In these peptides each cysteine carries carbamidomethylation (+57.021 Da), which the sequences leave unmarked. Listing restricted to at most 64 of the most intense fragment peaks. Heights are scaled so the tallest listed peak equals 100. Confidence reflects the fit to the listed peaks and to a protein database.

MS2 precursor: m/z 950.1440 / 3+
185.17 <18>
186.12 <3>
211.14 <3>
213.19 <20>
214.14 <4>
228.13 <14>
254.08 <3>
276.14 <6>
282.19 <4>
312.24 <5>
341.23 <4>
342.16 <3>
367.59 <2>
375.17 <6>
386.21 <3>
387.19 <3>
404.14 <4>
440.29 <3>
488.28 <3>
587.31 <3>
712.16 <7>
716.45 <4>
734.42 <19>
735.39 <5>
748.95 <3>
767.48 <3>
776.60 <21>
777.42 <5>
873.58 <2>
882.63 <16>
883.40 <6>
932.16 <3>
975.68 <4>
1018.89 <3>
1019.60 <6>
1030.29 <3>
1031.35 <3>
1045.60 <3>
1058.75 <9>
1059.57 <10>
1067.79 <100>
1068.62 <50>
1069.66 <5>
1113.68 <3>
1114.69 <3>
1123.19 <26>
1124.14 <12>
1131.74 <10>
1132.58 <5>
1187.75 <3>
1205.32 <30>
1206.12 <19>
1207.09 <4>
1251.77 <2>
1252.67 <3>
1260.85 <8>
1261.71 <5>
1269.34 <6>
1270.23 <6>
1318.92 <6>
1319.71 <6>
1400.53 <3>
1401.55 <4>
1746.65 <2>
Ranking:
1. VIVQFQPSSVPDEWGTTQDGQTR[Label:13C(6)15N(4)]PR[Label:13C(6)15N(4)] 99%
Mods: a heavy SILAC label on R23 and a heavy SILAC label on R25
Molecular formula: C111[13C]12H190N28[15N]8O41
Error: +1.7 ppm
Matched intensity: 49%
Bonds covered: 13 of 24
Protein: SEC23-interacting protein (SEC23IP, Q9Y6Y8)
Position in protein: 398-422
Annotation: 1067.79: y19++, 1205.32: y21++, 776.60: y13++, 213.19: b2+, 734.42: y6+, 185.17: y1+, 882.63: y15++, 1131.74: y20++, 1318.92: y23++, 1269.34: y22++, 735.39: y6+ 13C, 312.24: b3+, 975.68: y17++, 282.19: y2+, 716.45: y6-H2O+, 1018.89: y18++, 932.16: y16++, 440.29: b4+, 587.31: b5+

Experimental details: The sample analysed here came from Homo sapiens. For these measurements the instrument was Orbitrap Fusion. Fragment m/z values are accurate only to about 0.5.